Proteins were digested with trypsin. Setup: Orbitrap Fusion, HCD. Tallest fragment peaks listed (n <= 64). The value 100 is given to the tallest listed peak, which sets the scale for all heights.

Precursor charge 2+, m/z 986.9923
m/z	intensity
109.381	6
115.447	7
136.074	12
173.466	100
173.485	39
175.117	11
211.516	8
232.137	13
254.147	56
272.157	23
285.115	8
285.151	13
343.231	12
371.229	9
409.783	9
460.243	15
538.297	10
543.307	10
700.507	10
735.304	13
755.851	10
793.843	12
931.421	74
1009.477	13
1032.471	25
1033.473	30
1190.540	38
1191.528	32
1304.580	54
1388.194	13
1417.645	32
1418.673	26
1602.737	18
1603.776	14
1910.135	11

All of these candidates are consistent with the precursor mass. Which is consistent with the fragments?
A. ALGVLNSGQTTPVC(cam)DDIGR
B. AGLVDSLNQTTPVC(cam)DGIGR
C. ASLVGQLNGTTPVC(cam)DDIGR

ASLVGQLNGTTPVC(cam)DDIGR (C).

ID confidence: 0.99
Peaks accounted for:
y1 +R: 175.12
y2 +G: 232.14
y4 +DI: 460.24
y6 +C(cam)D: 735.30
y8 +PV: 931.42
y9 +T: 1032.47
y11 +GT: 1190.54
y12 +N: 1304.58
y13 +L: 1417.65
y15 +GQ: 1602.74
b3 +ASL: 272.16
b4 +V: 371.23
b3-H2O: 254.15
b6-H2O: 538.30
a4: 343.23
int VGQ: 285.15
y9 M+1: 1033.47